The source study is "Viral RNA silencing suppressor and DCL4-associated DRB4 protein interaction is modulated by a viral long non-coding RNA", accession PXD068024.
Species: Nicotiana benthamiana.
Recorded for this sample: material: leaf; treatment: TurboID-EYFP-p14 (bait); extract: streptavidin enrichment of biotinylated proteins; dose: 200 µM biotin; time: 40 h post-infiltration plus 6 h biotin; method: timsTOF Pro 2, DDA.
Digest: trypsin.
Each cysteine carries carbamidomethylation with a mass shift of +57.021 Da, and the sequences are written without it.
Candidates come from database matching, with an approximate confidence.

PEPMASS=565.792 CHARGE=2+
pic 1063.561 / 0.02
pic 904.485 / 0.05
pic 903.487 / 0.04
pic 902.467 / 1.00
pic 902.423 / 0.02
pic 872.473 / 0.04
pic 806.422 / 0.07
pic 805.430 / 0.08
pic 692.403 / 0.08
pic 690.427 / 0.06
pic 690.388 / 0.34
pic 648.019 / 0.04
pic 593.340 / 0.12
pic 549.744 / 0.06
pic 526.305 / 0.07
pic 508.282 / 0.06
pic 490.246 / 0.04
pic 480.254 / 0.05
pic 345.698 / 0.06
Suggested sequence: DIPDPLGFTR [0.99]
Formula: C51H79N13O16
Calculated monoisotopic mass: 1129.5768 Da
Intensity explained: 71%
Observed mass: 1129.569 Da
What each peak is: 480.254 [y4] | 593.340 [y5] | 690.388 [y6] | 345.698 [y6^2] | 902.467 [y8] | 508.282 [y9^2]